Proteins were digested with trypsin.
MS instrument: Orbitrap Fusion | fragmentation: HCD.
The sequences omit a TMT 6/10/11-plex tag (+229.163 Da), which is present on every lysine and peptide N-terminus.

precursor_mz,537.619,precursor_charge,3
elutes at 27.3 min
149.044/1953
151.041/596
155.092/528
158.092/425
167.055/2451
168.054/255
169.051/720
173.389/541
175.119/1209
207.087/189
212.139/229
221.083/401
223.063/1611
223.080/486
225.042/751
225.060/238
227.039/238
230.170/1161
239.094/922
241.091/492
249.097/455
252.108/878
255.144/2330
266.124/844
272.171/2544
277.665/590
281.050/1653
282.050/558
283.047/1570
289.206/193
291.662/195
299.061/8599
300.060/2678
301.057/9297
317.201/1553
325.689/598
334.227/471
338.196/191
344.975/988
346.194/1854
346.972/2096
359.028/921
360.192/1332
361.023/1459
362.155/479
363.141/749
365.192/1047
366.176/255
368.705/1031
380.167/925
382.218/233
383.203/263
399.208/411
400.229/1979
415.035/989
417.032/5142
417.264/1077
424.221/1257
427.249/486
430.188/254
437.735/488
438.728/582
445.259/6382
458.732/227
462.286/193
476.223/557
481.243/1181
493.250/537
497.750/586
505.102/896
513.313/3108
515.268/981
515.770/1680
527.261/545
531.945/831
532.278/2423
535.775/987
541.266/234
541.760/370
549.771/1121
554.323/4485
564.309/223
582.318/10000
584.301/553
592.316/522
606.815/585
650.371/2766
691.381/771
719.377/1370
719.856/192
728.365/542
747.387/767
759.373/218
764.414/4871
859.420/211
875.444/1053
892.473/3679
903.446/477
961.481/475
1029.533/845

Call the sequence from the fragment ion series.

Neutral precursor mass: 1609.835 Da, from m/z 537.619 at charge 3+.

From a start of water plus a proton (19.018), the y ions read from the C-terminal end:
y1 175.119: +156.101 = R
y2 272.171: +97.052 = P
y3 400.229: +128.058 = Q
y4 513.313: +113.084 = L/I
y5 650.371: +137.058 = H
y6 764.414: +114.043 = N
y7 892.473: +128.059 = Q
y8 1029.533: +137.060 = H
From the final y ion to the whole peptide (MH+): 581.31 = an open gap

b series from the N-terminal end, starting value H+ (1.007):
b1 317.201: +316.194 = S with the terminal +229.16
b2 445.259: +128.058 = Q
b3 582.318: +137.059 = H
b4 719.377: +137.059 = H
b6 961.481: +242.104 = possibly N + Q (order not shown)

We match the spectrum to SQHHQNHIQPR, calculated mass 1609.839 Da. The mass differences alone cannot distinguish L from I.

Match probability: 99%
Peak annotations: y(1)-NH3 (158.09), y(1) (175.12), whole tag (230.17), internal NH (252.11), y(2)-NH3 (255.14), internal QH (266.12), y(2) (272.17), a(1) (289.21), b(3)^2 (291.66), b(1) (317.20), y(5)^2 (325.69), b(4)^2 (360.19), internal NHI (365.19), internal HQN (380.17), y(3)-H2O (382.22), y(3)-NH3 (383.20), y(3) (400.23), a(2) (417.26), b(5)^2 (424.22), b(2)-H2O (427.25), b(2) (445.26), b(6)^2 (481.24), internal QNHI (493.25), y(4) (513.31), y(8)^2 (515.27), p-NH3^3 (531.95), b(7)^2 (549.77), a(3) (554.32), b(3)-H2O (564.31), b(3) (582.32), y(5) (650.37), a(4) (691.38), b(4) (719.38), y(6)-NH3 (747.39), y(6) (764.41), y(7)-NH3 (875.44), y(7) (892.47), b(6) (961.48), y(8) (1029.53)